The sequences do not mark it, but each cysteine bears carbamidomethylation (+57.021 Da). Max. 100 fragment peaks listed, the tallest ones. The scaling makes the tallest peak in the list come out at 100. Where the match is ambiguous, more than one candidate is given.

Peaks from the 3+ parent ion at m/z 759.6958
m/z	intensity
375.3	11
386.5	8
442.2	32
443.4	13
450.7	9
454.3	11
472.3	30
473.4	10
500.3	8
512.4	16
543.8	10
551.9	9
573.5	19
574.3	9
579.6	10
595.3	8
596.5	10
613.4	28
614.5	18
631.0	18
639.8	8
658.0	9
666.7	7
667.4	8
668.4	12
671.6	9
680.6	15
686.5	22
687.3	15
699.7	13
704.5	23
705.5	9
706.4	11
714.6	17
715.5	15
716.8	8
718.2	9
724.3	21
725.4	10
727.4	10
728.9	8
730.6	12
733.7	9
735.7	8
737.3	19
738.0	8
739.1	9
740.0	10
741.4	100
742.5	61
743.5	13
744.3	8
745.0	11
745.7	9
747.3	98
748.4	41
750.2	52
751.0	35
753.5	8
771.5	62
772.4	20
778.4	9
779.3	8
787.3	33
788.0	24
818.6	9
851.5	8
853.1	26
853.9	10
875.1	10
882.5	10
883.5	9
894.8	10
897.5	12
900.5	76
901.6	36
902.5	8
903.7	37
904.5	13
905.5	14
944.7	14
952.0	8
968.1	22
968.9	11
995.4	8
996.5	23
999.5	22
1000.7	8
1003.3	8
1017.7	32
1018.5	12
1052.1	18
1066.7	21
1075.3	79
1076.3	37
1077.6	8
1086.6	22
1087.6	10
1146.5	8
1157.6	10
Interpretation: KDVETMGGSSQASVEGTTHTVR (0.99)
Mods: none
Calculated monoisotopic mass: 2276.0703 Da
Mass error: -2.1 ppm
Explained intensity: 39%
Observed mass: 2276.066 Da
Residues whose order the peaks leave open: S10-Q11, G16-T17, T20-V21
Annotated peaks: 375.3 is y3 | 454.3 is b4-18 | 472.3 is b4 | 473.4 is b4 isotope | 512.4 is y4 | 579.6 is y11^2 | 595.3 is y5-18 | 596.5 is b12^2 | 613.4 is y5 | 639.8 is b13^2 | 704.5 is b6 | 705.5 is b6 isotope | 730.6 is y14^2 | 753.5 is y7-18 | 771.5 is y7 | 772.4 is y7 isotope | 787.3 is y16^2 | 853.1 is y17^2 | 882.5 is y8-18 | 900.5 is y8 | 901.6 is y8 isotope | 903.7 is y18^2 | 905.5 is b9 | 952.0 is b19^2 | 968.1 is y19^2 | 999.5 is y9 | 1000.7 is y9 isotope | 1017.7 is y20^2 | 1052.1 is b21^2 | 1075.3 is y21^2 | 1086.6 is y10 | 1087.6 is y10 isotope | 1157.6 is y11

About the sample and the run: The sample comes from Magallana gigas. Recorded for this sample: material: gill mitochondria; extract: phosphoprotein-enriched mitochondrial proteins. The peptides result from digestion with trypsin. Fragment tolerance: 0.5 m/z.